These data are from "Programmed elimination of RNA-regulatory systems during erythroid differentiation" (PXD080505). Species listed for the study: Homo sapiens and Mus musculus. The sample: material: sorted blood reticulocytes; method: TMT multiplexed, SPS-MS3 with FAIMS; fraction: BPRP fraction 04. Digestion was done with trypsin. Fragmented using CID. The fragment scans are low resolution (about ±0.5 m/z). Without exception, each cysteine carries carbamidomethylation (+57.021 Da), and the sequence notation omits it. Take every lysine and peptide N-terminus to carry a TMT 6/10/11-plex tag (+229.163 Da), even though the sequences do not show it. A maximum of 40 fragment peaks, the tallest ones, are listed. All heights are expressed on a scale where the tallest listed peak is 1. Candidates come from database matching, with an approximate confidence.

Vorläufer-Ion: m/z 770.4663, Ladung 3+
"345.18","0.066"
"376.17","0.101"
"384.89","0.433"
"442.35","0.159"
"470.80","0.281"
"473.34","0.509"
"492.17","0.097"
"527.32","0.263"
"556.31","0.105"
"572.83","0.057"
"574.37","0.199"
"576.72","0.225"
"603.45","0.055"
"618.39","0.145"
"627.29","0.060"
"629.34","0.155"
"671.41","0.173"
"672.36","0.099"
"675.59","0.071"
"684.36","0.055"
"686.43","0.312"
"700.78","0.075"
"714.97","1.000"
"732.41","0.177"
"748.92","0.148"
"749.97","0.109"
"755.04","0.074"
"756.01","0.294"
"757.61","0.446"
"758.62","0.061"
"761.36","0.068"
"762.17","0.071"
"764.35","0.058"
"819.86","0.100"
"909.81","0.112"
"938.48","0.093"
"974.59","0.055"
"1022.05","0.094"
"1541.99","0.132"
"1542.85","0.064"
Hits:
  DFPKPTINGLPPTPK	0.99
Modifications: only the fixed ones
Elemental formula: C100[13C]12H180N21[15N]3O27
Monoisotopic mass: 2308.3763 Da
Error: +0.3 ppm
Explained intensity: 56%
Bonds covered: 11 of 14
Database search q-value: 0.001
From protein: Mitogen-activated protein kinase kinase kinase kinase 5 (Map4k5, Q8BPM2)
Residues: 478-492
Species: Mus musculus
Interpreted peaks:
345.18	b1
376.17	y1
384.89	y5++
473.34	y2
492.17	b2
556.31	y3-H2O
572.83	b6++
574.37	y3
629.34	b7++
671.41	y4
672.36	y4 iso1
686.43	b8++
714.97	b9++
819.86	b11++
909.81	y13++
938.48	y7
1541.99	b10
1542.85	b10 iso1